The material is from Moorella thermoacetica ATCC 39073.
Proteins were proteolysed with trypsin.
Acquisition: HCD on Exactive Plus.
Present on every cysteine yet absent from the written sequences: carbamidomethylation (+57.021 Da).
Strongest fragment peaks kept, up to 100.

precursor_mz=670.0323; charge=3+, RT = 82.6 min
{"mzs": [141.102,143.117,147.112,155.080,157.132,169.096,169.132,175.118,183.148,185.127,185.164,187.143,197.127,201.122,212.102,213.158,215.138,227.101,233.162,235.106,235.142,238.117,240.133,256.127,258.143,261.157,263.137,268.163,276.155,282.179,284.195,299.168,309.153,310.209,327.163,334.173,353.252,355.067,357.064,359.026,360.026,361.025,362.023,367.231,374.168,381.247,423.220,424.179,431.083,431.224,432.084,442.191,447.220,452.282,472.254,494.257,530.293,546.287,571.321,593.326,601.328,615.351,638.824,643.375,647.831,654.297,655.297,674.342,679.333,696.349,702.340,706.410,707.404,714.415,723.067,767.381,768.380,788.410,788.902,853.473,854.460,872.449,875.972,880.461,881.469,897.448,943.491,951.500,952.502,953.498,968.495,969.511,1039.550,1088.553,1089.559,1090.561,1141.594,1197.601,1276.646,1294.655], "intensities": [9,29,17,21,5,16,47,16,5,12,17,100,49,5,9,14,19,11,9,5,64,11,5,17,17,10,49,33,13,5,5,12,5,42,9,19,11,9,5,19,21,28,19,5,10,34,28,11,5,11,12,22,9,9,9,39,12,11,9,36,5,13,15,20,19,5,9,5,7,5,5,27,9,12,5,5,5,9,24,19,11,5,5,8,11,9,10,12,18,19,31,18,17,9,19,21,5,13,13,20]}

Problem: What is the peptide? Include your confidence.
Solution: VYAPVIAPGTADFLVAFEK [secure]

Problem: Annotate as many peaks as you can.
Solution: 147.112 is y1, 235.142 is a2, 238.117 is int PGT-18, 256.127 is int PGT, 258.143 is y2-18, 263.137 is b2, 268.163 is int APV, 276.155 is y2, 282.179 is int IAP, 284.195 is int VIA, 310.209 is int PVI, 327.163 is int APGT, 334.173 is b3, 381.247 is int APVI, 423.220 is y3, 431.224 is b4, 442.191 is int PGTAD, 447.220 is int ADFL, 494.257 is y4, 530.293 is b5, 593.326 is y5, 638.824 is y12-18(2+), 643.375 is b6, 647.831 is y12(2+), 674.342 is y13-18(2+), 706.410 is y6, 714.415 is b7, 853.473 is y7, 968.495 is y8, 1039.550 is y9, 1197.601 is y11, 1276.646 is y12-18, 1294.655 is y12

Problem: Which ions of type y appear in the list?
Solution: y1, y2, y3, y4, y5, y6, y7, y8, y9, y11 and y12.

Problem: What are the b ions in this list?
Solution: b2, b3, b4, b5, b6 and b7.